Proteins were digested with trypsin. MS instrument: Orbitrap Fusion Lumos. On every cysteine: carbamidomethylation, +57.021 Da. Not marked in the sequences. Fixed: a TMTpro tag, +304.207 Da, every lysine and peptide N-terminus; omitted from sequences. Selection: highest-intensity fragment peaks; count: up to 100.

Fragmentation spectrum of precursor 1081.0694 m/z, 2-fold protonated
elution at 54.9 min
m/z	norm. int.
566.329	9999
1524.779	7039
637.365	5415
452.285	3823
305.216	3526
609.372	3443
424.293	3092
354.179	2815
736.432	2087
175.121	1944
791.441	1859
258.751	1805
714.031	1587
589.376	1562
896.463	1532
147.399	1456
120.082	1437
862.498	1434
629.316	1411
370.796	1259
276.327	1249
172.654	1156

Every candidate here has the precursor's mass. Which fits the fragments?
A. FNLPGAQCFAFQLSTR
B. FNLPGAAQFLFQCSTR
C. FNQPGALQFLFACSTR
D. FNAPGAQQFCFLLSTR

The answer is D. Matching the b and y ions to the spectrum gives 4 for A, 4 for B, 4 for C and 9 for D.

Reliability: 99%
Fragment matches: 175.121 -> y1; 589.376 -> y5; 736.432 -> y6; 896.463 -> y7; 1524.779 -> y13; 452.285 -> b1; 566.329 -> b2; 637.365 -> b3; 791.441 -> b5; 424.293 -> a1; 609.372 -> a3; 354.179 -> int. PGAQ; 120.082 -> imm F; 305.216 -> cleaved tag